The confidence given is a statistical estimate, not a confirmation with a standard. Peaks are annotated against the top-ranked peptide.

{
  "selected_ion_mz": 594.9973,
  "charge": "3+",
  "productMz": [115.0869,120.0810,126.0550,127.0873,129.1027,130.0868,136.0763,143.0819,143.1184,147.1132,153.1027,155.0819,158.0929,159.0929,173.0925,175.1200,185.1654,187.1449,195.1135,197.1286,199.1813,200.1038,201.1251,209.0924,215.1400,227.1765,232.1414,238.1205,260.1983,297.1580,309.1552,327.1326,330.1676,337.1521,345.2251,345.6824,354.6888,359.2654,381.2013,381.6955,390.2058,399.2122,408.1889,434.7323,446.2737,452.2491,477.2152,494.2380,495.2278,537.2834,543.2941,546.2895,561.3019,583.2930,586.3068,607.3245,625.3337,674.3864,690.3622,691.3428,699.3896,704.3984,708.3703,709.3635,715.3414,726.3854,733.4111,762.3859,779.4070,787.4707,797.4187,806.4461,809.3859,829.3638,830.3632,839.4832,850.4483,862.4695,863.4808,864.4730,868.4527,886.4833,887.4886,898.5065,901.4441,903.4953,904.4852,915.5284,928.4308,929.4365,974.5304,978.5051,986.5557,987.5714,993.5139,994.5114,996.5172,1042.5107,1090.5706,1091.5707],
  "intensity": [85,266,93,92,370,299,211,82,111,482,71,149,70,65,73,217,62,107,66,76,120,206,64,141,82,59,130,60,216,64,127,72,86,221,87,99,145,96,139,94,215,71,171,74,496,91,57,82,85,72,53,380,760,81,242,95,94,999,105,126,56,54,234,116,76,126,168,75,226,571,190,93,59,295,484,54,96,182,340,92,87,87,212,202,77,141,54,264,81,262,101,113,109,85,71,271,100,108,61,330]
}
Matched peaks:
- 674.3864: y6
- 561.3019: y5
- 787.4707: y7
- 446.2737: y4
- 915.5284: y8
- 708.3703: b8-H2O
- 779.4070: b9-H2O
- 337.1521: b4-NH3
- 175.1200: y1
- 200.1038: AQ internal
- 898.5065: y8-NH3
- 797.4187: b9
- 408.1889: b5-NH3
- 155.0819: PG internal
- 209.0924: b2-NH3
- 232.1414: y2
- 726.3854: b8
- 199.1813: LL-CO internal
- 978.5051: b11-H2O
- 187.1449: LT-CO internal
- 996.5172: b11
- 850.4483: b10-H2O
- 607.3245: b7-H2O
- 625.3337: b7
- 127.0873: PG-CO internal
- 868.4527: b10
- 345.2251: y3
- 330.1676: LDT internal
- 115.0869: AA-CO internal
- 494.2380: b6-H2O
- 215.1400: LT internal
- 143.0819: AA internal
- 197.1286: LT-H2O internal
- 173.0925: TA internal
- 158.0929: y1-NH3
- 297.1580: PGAA internal
- 201.1251: SL internal
- 227.1765: LL internal
- 543.2941: y5-H2O
Peptide call: QPGAASLTAAQLLDTLGR
Estimated confidence: secure
Formula: C76H131N23O26
Calculated monoisotopic mass: 1781.9636 Da
Error: +3.6 ppm

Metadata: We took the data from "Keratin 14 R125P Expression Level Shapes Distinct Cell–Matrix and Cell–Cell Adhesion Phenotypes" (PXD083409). This sample is of Homo sapiens origin. Recorded for this sample: material: integrin adhesion complexes from keratinocytes; time: 72 h culture; extract: DTBP-crosslinked integrin adhesion complex isolation, in-gel trypsin digestion. Proteolysis: trypsin. Acquisition was done on Q Exactive HF.